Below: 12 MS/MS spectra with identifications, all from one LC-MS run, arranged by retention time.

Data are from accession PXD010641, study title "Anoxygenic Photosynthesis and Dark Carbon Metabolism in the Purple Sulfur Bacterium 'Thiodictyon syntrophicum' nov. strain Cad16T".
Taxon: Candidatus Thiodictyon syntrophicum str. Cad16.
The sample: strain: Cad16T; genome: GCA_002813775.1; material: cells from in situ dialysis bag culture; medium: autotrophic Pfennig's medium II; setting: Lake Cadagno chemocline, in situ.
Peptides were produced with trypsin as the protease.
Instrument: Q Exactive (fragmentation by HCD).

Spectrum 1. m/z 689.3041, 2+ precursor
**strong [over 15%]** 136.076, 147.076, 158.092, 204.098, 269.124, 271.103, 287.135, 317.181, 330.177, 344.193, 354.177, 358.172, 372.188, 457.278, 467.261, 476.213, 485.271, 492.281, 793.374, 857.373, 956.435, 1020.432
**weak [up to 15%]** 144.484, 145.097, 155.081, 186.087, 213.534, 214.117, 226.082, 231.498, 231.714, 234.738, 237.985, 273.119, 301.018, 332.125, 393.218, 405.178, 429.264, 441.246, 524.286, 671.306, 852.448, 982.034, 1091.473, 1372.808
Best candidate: ATNAYGEDYM(ox)VK
How sure: 90%
Also possible: none
Molecular formula: C59H88N14O22S
Error: +1.3 ppm
Explained peaks: 136.076 [immonium Y], 145.097 [a2], 155.081 [b2-H2O], 269.124 [b3-H2O], 287.135 [b3], 330.177 [a4], 358.172 [b4], 393.218 [y3], 492.281 [y4-CH4SO], 671.306 [y5], 793.374 [y7-CH4SO], 857.373 [y7], 956.435 [y8-CH4SO], 1020.432 [y8], 1091.473 [y9]

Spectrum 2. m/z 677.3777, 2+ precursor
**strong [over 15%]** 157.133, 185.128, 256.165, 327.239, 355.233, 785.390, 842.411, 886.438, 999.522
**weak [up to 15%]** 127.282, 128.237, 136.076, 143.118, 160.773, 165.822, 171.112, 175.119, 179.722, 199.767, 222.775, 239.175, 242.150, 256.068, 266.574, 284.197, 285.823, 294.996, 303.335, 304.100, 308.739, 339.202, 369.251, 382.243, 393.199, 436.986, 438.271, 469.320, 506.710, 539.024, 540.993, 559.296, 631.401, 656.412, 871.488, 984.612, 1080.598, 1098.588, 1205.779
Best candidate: IAAVLTPEQQQR
How sure: 99%
Also possible: none
Molecular formula: C58H100N18O19
Error: -0.3 ppm
Explained peaks: 143.118 [int. AV-CO], 157.133 [a2], 171.112 [int. AV], 175.119 [y1], 185.128 [b2], 242.150 [int. AAV], 256.165 [b3], 284.197 [int. AVL], 327.239 [a4], 355.233 [b4], 393.199 [y6++], 559.296 [y4], 785.390 [y6], 886.438 [y7], 999.522 [y8], 1098.588 [y9]

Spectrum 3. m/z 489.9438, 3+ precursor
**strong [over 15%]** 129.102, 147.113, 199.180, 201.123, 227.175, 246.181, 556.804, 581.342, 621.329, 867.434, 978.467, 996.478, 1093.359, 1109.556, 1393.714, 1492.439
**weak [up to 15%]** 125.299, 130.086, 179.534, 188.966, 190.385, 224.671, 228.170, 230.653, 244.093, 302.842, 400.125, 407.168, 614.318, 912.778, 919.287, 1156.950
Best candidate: ILENGDVRPLDVK
How sure: 90%
Also possible: none
Molecular formula: C64H110N18O21
Error: +0.2 ppm
Explained peaks: 129.102 [y1-H2O], 130.086 [y1-NH3], 147.113 [y1], 199.180 [a2], 227.175 [b2], 228.170 [y2-H2O], 244.093 [int. EN], 246.181 [y2], 556.804 [y10++], 621.329 [y11++]

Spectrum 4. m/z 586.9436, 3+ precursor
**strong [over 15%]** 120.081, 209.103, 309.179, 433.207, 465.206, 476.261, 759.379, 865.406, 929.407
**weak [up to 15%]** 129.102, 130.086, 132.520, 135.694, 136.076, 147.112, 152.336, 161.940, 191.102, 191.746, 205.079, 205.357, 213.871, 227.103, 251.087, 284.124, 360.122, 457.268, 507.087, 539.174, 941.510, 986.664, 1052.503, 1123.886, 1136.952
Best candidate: AHPGLPEGAPM(ox)DEFFK
How sure: 90%
Also possible: none
Molecular formula: C80H115N19O24S
Error: +0.4 ppm
Explained peaks: 120.081 [immonium F], 129.102 [y1-H2O], 130.086 [y1-NH3], 147.112 [y1], 209.103 [b2], 227.103 [int. PE], 284.124 [int. PEG], 360.122 [int. PM(ox)D], 433.207 [y7-CH4SO++], 465.206 [y7++], 476.261 [b5], 759.379 [b8], 865.406 [y7-CH4SO], 929.407 [y7]

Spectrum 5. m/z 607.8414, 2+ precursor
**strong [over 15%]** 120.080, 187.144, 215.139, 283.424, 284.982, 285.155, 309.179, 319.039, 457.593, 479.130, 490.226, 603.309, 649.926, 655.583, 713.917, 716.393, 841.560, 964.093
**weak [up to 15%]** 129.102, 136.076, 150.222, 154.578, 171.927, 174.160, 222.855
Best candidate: TLNGLIIGGDNK
How sure: 90%
Also possible: none
Molecular formula: C52H91N15O18
Error: +1.3 ppm
Explained peaks: 129.102 [y1-H2O], 187.144 [a2], 215.139 [b2], 285.155 [int. LNG], 490.226 [y5], 603.309 [y6], 716.393 [y7]

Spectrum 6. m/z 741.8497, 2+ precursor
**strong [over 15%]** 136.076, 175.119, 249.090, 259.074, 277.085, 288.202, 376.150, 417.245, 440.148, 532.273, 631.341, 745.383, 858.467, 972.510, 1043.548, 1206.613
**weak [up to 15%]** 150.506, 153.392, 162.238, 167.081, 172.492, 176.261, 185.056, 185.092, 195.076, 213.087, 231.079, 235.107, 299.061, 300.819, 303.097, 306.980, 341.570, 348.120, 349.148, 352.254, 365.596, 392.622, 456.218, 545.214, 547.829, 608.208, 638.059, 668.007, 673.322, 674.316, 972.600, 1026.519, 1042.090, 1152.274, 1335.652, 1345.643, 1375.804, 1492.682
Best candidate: M(ox)EYANLNVDEIR
How sure: 99%
Also possible: none
Molecular formula: C62H99N17O23S
Error: +1.9 ppm
Explained peaks: 136.076 [immonium Y], 175.119 [y1], 213.087 [b2-CH4SO], 235.107 [int. YA], 249.090 [a2], 259.074 [b2-H2O], 277.085 [b2], 288.202 [y2], 349.148 [int. YAN], 376.150 [b3-CH4SO], 417.245 [y3], 440.148 [b3], 532.273 [y4], 631.341 [y5], 674.316 [b6-CH4SO], 745.383 [y6], 858.467 [y7], 972.510 [y8], 1026.519 [y9-NH3], 1043.548 [y9], 1206.613 [y10], 1335.652 [y11]

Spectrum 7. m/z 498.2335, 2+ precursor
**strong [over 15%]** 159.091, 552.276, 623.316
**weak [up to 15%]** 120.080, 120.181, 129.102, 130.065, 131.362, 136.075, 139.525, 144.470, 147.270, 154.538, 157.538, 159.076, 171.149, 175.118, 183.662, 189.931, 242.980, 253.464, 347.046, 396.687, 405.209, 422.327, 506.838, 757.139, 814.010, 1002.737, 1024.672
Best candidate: DAWAFTER
How sure: 98%
Also possible: none
Molecular formula: C45H62N12O14
Error: +1.6 ppm
Explained peaks: 120.080 [immonium F], 159.076 [a2], 159.091 [immonium W], 175.118 [y1], 396.687 [y6-NH3++], 405.209 [y3], 552.276 [y4], 623.316 [y5]

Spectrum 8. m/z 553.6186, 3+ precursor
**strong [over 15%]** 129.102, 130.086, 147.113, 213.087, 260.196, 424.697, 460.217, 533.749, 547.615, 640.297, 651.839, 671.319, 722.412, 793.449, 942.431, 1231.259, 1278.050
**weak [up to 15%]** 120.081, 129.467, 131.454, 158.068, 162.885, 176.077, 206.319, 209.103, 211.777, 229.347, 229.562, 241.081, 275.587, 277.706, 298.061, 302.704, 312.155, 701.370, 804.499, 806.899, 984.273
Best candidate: QEVTEAAHAFISDLK
How sure: 90%
Also possible: none
Molecular formula: C73H115N19O25
Error: +1.7 ppm
Explained peaks: 120.081 [immonium F], 129.102 [y1-H2O], 130.086 [y1-NH3], 147.113 [y1], 209.103 [int. AH], 241.081 [b2-NH3], 260.196 [y2], 424.697 [b8-H2O++], 460.217 [b9-H2O++], 533.749 [b10-H2O++], 547.615 [p-H2O+++], 640.297 [b6-H2O], 651.839 [y12++], 701.370 [y13++], 722.412 [y6], 793.449 [y7]

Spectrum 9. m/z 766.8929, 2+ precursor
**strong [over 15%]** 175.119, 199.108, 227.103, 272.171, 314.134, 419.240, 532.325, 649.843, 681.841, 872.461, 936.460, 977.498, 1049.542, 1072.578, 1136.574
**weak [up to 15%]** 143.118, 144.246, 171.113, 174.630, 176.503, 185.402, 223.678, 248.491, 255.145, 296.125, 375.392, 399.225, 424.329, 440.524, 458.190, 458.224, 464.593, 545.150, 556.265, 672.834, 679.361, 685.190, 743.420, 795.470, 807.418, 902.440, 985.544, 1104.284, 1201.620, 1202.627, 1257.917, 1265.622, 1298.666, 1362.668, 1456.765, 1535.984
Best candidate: VAPESLEQM(ox)LFPR
How sure: 99%
Also possible: none
Molecular formula: C68H109N17O21S
Error: +0.5 ppm
Explained peaks: 143.118 [a2], 171.113 [b2], 175.119 [y1], 199.108 [int. PE-CO], 227.103 [int. PE], 255.145 [y2-NH3], 272.171 [y2], 296.125 [int. PES-H2O], 314.134 [int. PES], 419.240 [y3], 458.224 [int. SLEQ], 532.325 [y4], 556.265 [int. PESLE], 649.843 [y11-CH4SO++], 672.834 [y11-H2O++], 679.361 [y5], 681.841 [y11++], 743.420 [y6-CH4SO], 807.418 [y6], 872.461 [y7-CH4SO], 936.460 [y7], 985.544 [y8-CH4SO], 1049.542 [y8], 1072.578 [y9-CH4SO], 1136.574 [y9], 1201.620 [y10-CH4SO], 1202.627 [y10-CH4SO isotope], 1265.622 [y10], 1362.668 [y11]

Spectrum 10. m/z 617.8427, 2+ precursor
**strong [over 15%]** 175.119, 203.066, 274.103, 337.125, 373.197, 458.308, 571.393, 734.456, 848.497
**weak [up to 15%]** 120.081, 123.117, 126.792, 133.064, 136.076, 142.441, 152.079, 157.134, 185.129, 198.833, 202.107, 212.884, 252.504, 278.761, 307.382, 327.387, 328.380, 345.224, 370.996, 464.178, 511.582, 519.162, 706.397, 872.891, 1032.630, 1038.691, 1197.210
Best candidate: SDALNYLIAVR
How sure: 99%
Also possible: none
Molecular formula: C55H91N15O17
Error: -0.7 ppm
Explained peaks: 136.076 [immonium Y], 157.134 [int. AL-CO], 175.119 [y1], 185.129 [int. AL], 203.066 [b2], 274.103 [b3], 345.224 [y3], 458.308 [y4], 571.393 [y5], 734.456 [y6], 848.497 [y7]

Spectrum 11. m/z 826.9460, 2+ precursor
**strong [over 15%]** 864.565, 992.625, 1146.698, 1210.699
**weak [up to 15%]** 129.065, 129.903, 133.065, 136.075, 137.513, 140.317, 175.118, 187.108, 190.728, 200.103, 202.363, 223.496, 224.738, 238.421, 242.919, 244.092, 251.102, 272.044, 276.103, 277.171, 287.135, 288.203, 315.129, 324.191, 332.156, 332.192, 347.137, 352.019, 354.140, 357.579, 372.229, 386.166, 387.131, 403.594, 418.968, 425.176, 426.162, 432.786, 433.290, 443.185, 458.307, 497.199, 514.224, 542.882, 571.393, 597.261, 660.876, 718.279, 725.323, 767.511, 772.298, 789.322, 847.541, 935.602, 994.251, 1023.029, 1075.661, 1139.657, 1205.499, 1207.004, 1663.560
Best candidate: AGDAQAM(ox)GAPPVLGLLR
How sure: 99%
Also possible: none
Molecular formula: C71H121N21O22S
Error: +3.5 ppm
Explained peaks: 129.065 [b2], 175.118 [y1], 200.103 [int. AQ], 244.092 [b3], 276.103 [int. AM(ox)G], 287.135 [a4], 288.203 [y2], 315.129 [b4], 347.137 [int. QAM(ox)], 386.166 [int. DAQA], 425.176 [b5-H2O], 426.162 [b5-NH3], 432.786 [y8++], 433.290 [y8++ isotope], 443.185 [b5], 458.307 [y4], 497.199 [b6-NH3], 514.224 [b6], 571.393 [y5], 597.261 [b7-CH4SO], 718.279 [b8], 725.323 [b9-CH4SO], 767.511 [y7], 772.298 [b9-NH3], 789.322 [b9], 847.541 [y8-NH3], 864.565 [y8], 935.602 [y9], 992.625 [y10], 1075.661 [y11-CH4SO], 1139.657 [y11], 1146.698 [y12-CH4SO], 1210.699 [y12]

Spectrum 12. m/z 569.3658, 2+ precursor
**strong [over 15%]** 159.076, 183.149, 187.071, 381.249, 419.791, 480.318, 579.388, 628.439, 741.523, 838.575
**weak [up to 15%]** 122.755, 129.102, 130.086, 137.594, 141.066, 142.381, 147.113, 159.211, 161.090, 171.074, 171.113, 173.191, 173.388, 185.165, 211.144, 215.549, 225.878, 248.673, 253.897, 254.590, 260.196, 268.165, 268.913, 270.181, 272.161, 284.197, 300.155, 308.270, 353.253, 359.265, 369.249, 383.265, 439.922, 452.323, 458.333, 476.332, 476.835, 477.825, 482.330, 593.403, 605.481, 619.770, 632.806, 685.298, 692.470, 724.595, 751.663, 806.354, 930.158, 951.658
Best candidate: GELPLGLVVLK
How sure: 99%
Also possible: none
Molecular formula: C54H96N12O14
Error: +0.1 ppm
Explained peaks: 129.102 [y1-H2O], 130.086 [y1-NH3], 147.113 [y1], 159.076 [a2], 171.113 [int. LG], 183.149 [int. LP-CO], 187.071 [b2], 211.144 [int. LP], 260.196 [y2], 268.165 [int. PLG], 270.181 [int. GLV], 272.161 [a3], 284.197 [int. LGL], 300.155 [b3], 359.265 [y3], 369.249 [int. GLVV], 381.249 [int. LPLG], 383.265 [int. LGLV], 419.791 [y8++], 458.333 [y4], 476.332 [y9++], 480.318 [int. PLGLV], 579.388 [int. PLGLVV], 628.439 [y6], 741.523 [y7], 838.575 [y8], 951.658 [y9]